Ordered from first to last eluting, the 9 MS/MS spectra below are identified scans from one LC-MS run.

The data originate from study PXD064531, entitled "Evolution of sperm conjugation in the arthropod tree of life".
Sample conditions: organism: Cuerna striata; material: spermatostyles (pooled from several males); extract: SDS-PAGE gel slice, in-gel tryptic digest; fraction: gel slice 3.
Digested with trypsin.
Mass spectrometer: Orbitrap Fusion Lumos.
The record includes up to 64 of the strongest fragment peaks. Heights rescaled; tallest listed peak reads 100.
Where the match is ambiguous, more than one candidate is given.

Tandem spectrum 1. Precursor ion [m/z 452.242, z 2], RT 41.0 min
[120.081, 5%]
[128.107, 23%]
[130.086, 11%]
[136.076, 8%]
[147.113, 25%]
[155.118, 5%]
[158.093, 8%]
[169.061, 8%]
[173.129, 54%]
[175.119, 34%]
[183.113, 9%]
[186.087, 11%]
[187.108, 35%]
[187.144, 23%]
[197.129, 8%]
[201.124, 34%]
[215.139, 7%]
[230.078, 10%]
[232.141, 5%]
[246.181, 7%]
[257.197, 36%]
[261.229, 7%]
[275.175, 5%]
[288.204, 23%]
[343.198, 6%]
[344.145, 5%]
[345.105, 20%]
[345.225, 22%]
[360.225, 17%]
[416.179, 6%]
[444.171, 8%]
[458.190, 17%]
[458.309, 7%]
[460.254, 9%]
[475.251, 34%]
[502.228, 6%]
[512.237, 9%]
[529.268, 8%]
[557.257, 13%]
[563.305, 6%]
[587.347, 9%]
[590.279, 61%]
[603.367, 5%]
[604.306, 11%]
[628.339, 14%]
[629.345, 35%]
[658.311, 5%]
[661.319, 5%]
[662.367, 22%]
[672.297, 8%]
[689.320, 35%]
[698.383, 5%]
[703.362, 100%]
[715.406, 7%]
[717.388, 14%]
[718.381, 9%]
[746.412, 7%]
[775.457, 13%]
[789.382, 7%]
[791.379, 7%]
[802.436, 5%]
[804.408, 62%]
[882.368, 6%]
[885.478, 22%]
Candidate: VTLDDNVK
Probability correct: 0.99
Other possibilities: none in contention
Peak labels:
130.086 y1-NH3
147.113 y1
173.129 a2
183.113 b2-H2O
201.124 b2
246.181 y2
343.198 y3-NH3
344.145 int(LDD)
345.105 int(DDN)
360.225 y3
444.171 int(DDNV)
458.190 int(LDDN)
475.251 y4
590.279 y5
703.362 y6
804.408 y7
Likely also present: TSQEIGLR, charge 2, m/z 452.25; its peaks: y1 175.119, y2 288.204, y3 345.225, y4 458.309, y5 587.347, y6 715.406

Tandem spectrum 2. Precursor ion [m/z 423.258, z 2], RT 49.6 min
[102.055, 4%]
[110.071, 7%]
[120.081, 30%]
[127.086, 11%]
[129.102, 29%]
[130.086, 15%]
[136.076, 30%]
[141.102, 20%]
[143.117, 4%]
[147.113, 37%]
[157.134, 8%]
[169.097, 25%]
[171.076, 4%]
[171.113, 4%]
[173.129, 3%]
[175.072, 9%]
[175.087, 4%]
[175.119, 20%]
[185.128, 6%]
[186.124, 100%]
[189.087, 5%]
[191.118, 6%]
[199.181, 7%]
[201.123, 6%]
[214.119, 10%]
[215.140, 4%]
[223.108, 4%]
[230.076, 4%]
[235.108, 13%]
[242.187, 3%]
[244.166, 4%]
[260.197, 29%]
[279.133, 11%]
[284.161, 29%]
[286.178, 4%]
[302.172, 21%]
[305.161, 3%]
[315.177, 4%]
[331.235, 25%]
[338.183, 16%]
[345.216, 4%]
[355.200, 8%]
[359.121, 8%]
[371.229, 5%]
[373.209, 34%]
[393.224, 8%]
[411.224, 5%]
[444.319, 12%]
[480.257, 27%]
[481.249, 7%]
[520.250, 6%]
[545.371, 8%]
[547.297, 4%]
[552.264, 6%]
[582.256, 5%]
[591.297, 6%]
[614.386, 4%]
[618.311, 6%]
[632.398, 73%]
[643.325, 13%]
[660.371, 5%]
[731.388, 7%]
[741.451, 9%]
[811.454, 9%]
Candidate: NVSTLALK
Probability correct: 0.99
Other possibilities: none in contention
Peak labels:
129.102 y1-H2O
130.086 y1-NH3
147.113 y1
186.124 a2
214.119 b2
242.187 y2-H2O
260.197 y2
284.161 int(STL-H2O)
286.178 int(TLA)
302.172 int(STL)
331.235 y3
373.209 int(STLA)
444.319 y4
545.371 y5
614.386 y6-H2O
632.398 y6

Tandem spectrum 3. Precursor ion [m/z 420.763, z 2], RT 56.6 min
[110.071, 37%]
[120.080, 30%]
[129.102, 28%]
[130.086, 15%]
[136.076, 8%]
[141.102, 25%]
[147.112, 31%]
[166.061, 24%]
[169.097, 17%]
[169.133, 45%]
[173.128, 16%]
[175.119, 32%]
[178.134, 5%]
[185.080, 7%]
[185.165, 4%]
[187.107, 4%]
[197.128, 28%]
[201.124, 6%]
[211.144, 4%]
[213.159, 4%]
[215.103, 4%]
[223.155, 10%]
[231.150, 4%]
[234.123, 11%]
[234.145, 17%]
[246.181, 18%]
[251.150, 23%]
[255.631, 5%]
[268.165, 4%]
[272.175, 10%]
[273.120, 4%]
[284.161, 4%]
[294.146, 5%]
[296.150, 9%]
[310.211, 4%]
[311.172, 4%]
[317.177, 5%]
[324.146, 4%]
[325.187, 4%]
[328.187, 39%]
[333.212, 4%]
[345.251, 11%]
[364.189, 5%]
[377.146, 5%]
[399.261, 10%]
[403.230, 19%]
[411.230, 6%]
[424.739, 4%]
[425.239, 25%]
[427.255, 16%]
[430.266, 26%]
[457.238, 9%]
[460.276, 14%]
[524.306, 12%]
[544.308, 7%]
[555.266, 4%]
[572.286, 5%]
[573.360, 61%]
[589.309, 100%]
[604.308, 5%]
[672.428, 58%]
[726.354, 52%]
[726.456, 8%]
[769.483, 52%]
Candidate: APVIDVVK
Probability correct: 0.99
Other possibilities: none in contention
Peak labels:
129.102 y1-H2O
130.086 y1-NH3
141.102 a2
147.112 y1
169.097 b2
246.181 y2
268.165 b3
310.211 int(PVI)
328.187 int(VID)
345.251 y3
425.239 int(PVID)
427.255 int(VIDV)
460.276 y4
524.306 int(PVIDV)
573.360 y5
672.428 y6
769.483 y7
Likely also present: KVNDFINPVSK, charge 3, m/z 420.90; its peaks: y2 234.145, y3 333.212, y4 430.266, b4 457.238, y5 544.308, b5 604.308

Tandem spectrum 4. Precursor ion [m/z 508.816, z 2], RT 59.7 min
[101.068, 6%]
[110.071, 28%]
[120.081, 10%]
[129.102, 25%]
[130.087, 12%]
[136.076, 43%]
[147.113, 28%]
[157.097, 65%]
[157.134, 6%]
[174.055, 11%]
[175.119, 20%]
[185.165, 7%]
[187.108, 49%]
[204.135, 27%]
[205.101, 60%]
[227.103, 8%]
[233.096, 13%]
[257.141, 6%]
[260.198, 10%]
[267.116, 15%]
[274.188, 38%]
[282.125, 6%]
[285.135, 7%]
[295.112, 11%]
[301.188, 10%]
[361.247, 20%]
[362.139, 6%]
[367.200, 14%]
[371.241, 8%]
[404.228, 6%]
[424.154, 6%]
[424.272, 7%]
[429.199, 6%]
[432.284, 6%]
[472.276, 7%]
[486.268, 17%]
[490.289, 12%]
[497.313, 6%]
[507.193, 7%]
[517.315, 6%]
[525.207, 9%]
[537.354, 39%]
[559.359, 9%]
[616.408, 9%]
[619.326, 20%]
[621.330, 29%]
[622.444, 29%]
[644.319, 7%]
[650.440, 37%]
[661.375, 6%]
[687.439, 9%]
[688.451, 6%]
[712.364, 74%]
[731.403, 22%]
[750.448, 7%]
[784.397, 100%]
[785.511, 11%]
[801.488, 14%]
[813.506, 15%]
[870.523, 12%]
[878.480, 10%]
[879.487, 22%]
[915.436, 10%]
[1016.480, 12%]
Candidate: RGPLIIYGK
Probability correct: 0.99
Other possibilities: none in contention
Peak labels:
129.102 y1-H2O
130.087 y1-NH3
136.076 Imm-Y
147.113 y1
187.108 y2-NH3
204.135 y2
367.200 y3
424.272 b4
537.354 b5
622.444 a6
650.440 b6
785.511 a7
813.506 b7
870.523 b8
Likely also present: TMYMETLK, charge 2, m/z 508.74; its peaks: b2 233.096, y2 260.198, y3 361.247, y4 490.289, y5 621.330, y6 784.397, y7 915.436

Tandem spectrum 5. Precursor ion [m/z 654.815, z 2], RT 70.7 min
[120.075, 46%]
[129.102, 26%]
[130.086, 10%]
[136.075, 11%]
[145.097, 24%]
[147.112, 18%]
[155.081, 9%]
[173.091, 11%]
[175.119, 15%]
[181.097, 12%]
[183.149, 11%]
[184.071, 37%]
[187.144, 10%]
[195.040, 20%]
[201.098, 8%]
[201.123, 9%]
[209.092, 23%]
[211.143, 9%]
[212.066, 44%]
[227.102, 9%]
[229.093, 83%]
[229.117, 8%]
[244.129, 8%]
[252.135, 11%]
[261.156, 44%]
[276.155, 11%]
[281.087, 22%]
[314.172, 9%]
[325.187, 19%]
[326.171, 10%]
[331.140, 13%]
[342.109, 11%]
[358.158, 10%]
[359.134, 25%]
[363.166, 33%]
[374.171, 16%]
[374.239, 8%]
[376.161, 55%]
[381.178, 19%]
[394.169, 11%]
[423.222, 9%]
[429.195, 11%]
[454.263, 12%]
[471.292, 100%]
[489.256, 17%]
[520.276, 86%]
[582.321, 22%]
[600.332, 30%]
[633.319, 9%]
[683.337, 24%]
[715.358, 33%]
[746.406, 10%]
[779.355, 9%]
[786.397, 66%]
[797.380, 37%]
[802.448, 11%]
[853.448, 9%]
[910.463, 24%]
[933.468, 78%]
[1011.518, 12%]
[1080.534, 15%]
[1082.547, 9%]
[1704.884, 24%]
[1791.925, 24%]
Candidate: NNFFADEPLNK
Probability correct: 0.99
Other possibilities: none in contention
Peak labels:
129.102 y1-H2O
130.086 y1-NH3
147.112 y1
183.149 int(PL-CO)
201.098 a2
211.143 int(PL)
212.066 b2-NH3
229.093 b2
244.129 y2-NH3
261.156 y2
325.187 int(PLN)
359.134 b3-NH3
374.239 y3
376.161 b3
454.263 y4-NH3
471.292 y4
582.321 y5-H2O
600.332 y5
715.358 y6
786.397 y7
933.468 y8
1080.534 y9
Likely also present: EPATINYPFEK, charge 2, m/z 654.83; its peaks: b2 227.102, y2 276.155, y3 423.222, y4 520.276, y5 683.337, y6 797.380, y7 910.463, y8 1011.518, y9 1082.547

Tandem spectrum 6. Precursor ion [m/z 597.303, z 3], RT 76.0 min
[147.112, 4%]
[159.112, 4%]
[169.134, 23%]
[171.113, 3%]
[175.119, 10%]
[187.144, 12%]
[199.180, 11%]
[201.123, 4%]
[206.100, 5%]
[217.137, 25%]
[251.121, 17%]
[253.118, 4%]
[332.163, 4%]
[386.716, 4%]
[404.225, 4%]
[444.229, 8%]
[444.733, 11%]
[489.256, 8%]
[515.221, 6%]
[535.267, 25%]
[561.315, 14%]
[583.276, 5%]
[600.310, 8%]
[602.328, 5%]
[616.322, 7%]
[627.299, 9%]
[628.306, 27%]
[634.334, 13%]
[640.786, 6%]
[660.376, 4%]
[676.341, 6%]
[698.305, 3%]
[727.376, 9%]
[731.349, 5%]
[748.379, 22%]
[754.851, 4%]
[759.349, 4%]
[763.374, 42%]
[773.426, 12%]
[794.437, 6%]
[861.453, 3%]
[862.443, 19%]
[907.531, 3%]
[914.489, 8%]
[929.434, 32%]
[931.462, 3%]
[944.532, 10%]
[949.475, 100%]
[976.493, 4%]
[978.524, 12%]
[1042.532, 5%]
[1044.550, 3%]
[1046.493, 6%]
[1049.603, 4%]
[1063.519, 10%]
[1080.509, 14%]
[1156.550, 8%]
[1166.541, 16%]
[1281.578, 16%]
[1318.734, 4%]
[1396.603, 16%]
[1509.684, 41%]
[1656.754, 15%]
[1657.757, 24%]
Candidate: ERDNLVSDLNVMQTR
Probability correct: 0.99
Other possibilities: none in contention
Peak labels:
175.119 y1
404.225 y3
515.221 b4
535.267 y4
600.310 a5
616.322 y5-H2O
628.306 b5
634.334 y5
727.376 b6
731.349 y6-NH3
748.379 y6
861.453 y7
929.434 b8
976.493 y8
1046.493 y9-NH3
1063.519 y9
1156.550 b10

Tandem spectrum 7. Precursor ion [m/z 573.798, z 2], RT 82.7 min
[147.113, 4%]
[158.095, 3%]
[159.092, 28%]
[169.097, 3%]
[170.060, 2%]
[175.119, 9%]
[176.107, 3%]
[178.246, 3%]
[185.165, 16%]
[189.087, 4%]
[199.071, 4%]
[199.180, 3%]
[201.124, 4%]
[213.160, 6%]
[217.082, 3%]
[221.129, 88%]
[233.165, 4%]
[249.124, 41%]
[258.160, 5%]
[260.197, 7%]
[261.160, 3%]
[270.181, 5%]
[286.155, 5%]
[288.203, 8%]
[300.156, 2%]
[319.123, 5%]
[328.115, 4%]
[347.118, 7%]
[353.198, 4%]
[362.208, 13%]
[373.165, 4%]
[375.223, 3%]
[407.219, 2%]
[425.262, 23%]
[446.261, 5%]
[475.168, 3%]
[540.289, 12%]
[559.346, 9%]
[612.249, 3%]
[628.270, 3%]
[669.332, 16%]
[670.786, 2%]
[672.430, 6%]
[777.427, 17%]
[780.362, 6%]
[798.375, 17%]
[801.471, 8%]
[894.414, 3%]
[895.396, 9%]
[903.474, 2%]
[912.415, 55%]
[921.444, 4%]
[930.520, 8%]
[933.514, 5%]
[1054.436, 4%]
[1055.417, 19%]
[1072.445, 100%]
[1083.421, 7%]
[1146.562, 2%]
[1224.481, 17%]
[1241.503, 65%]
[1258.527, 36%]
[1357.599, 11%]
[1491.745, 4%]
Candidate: DTEEILADLK
Probability correct: 0.90
Other possibilities: none in contention
Peak labels:
147.113 y1
189.087 a2
199.071 b2-H2O
217.082 b2
260.197 y2
328.115 b3-H2O
375.223 y3
446.261 y4
475.168 b4
559.346 y5
672.430 y6
801.471 y7
930.520 y8

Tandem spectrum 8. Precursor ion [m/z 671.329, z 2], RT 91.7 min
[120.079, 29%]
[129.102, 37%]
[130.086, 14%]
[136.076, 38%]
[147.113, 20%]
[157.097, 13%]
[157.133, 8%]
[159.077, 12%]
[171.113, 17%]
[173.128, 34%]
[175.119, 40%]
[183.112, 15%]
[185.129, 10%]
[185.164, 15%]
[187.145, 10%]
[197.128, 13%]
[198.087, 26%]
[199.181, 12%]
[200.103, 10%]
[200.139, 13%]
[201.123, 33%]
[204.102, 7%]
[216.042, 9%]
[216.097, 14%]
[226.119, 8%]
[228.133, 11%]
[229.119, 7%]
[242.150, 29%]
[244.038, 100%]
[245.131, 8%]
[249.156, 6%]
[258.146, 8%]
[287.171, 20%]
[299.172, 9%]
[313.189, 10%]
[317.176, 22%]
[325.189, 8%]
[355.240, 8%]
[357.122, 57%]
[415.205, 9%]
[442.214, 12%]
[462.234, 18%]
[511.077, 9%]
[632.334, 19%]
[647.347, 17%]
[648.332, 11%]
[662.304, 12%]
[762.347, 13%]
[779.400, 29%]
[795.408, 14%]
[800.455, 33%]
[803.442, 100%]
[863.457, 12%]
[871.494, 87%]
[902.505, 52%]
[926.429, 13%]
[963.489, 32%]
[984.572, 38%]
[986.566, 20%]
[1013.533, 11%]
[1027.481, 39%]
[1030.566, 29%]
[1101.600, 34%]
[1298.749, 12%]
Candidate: ASGVTM[+15.9949]FGIWEK
Probability correct: 0.99
Other possibilities: none in contention
Peak labels:
120.079 Imm-F
129.102 y1-H2O
130.086 y1-NH3
147.113 y1
159.077 b2
198.087 b3-H2O
216.097 b3
258.146 y2-H2O
462.234 y3
632.334 y5
779.400 y6
926.429 y7
963.489 y8-CH4SO
1027.481 y8
Likely also present: AAVAQVGVLDMLR, charge 2, m/z 671.88; its peaks: y1 175.119, b3 242.150, y5 647.347, y7 803.442, y8 902.505, y9 1030.566, y10 1101.600

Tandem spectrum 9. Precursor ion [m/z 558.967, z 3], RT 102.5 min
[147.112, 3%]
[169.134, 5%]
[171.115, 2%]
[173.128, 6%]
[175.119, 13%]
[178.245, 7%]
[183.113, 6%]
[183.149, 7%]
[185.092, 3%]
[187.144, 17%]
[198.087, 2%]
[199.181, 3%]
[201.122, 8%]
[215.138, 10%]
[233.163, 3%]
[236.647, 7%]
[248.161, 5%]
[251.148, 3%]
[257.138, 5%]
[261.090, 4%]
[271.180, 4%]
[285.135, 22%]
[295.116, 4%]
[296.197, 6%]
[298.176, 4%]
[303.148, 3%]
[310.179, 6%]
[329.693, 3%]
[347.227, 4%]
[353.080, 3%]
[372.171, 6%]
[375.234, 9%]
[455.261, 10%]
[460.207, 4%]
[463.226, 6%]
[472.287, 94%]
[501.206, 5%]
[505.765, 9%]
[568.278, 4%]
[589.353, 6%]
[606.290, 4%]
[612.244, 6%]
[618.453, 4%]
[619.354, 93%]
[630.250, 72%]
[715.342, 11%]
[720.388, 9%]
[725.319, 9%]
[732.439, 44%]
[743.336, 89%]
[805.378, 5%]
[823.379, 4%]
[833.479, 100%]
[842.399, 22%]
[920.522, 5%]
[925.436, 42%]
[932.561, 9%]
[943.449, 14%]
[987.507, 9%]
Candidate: HFSEELVTLFPSIR
Probability correct: 0.99
Other possibilities: none in contention
Peak labels:
173.128 int(VT-CO)
175.119 y1
183.113 int(VT-H2O)
185.092 int(PS)
187.144 int(TL-CO)
201.122 int(VT)
215.138 int(TL)
236.647 y4^2
257.138 a2
285.135 b2
298.176 int(PSI)
310.179 y5^2
372.171 b3
375.234 y3
455.261 y4-NH3
463.226 b8-H2O^2
472.287 y4
501.206 b4
612.244 b5-H2O
619.354 y5
630.250 b5
715.342 a6
725.319 b6-H2O
732.439 y6
743.336 b6
833.479 y7
842.399 b7
925.436 b8-H2O
932.561 y8
943.449 b8